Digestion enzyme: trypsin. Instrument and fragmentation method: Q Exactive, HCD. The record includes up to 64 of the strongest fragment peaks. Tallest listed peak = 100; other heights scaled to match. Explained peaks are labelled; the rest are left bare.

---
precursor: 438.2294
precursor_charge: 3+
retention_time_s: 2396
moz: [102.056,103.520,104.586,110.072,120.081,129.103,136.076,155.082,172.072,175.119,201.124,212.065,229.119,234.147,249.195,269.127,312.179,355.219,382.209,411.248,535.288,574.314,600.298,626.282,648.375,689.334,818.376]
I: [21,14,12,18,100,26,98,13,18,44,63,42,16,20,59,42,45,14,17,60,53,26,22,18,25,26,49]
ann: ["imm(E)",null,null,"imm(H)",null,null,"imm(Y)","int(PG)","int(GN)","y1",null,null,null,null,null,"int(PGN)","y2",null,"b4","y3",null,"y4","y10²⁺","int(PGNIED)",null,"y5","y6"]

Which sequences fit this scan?
LPGNIEDYVHR
How sure: 99%
Runners-up: none in contention